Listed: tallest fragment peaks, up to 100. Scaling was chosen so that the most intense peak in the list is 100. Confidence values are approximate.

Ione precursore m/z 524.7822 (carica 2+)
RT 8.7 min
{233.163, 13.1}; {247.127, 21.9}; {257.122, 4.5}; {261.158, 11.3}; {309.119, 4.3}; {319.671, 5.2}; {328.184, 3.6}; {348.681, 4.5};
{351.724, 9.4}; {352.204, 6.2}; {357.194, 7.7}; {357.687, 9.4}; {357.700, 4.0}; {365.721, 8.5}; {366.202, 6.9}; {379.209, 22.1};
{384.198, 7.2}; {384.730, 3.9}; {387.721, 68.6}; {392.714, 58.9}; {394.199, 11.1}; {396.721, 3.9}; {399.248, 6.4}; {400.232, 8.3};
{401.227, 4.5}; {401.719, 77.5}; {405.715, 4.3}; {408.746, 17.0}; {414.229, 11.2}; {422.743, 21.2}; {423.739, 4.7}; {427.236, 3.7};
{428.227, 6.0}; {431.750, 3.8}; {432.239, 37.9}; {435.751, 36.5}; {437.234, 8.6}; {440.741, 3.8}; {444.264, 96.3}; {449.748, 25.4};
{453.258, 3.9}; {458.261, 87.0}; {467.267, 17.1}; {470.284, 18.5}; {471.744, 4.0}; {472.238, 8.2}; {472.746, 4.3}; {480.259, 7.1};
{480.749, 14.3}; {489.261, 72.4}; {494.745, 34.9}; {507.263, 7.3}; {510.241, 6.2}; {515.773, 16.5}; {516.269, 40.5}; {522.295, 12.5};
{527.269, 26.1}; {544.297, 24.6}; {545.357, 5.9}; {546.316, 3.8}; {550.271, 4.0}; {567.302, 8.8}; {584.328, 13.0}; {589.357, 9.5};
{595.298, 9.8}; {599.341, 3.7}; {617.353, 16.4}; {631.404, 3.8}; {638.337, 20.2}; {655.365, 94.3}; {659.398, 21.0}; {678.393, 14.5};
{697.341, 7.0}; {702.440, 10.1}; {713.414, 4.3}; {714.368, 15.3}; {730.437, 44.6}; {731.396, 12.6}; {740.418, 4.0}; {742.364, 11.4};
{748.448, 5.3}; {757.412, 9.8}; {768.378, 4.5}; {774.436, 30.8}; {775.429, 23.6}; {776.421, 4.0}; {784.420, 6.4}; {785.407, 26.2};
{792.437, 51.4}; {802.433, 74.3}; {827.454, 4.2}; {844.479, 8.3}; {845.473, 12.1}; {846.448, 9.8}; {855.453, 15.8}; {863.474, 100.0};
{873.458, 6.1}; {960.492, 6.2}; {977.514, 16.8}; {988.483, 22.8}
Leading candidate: ANANRKFLD, probability 99%
Modified residues: none
Error: +3.5 ppm
Backbone bonds with an ion: 8 of 8
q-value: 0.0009
Protein's organism: Mus musculus
Stretches of unproven order: none
Peak identities:
internal-FL-CO	233.163
y2	247.127
b3	257.122
internal-FL	261.158
b6-NH3(2+)	319.671
b6(2+)	328.184
y6-H2O(2+)	387.721
b7-H2O(2+)	392.714
y3	394.199
y6(2+)	396.721
internal-NRK	399.248
b7(2+)	401.719
y7(2+)	432.239
b8-NH3(2+)	449.748
b8(2+)	458.261
internal-ANRK	470.284
y8-H2O(2+)	480.259
y8-NH3(2+)	480.749
y8(2+)	489.261
b5-NH3	510.241
prec-H2O(2+)	515.773
prec-NH3(2+)	516.269
y4	522.295
b5	527.269
internal-RKFL	545.357
internal-NRKF	546.316
b6-NH3	638.337
b6	655.365
y5	678.393
a7	774.436
b7-H2O	784.420
b7-NH3	785.407
y6	792.437
b7	802.433
y7-H2O	845.473
y7-NH3	846.448
y7	863.474
y8-NH3	960.492
y8	977.514

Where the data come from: Sample from Mus musculus. Conditions of this sample: material: kidney; extract: endogenous peptide extract. The peptides were measured without protease digestion. Run on timsTOF HT.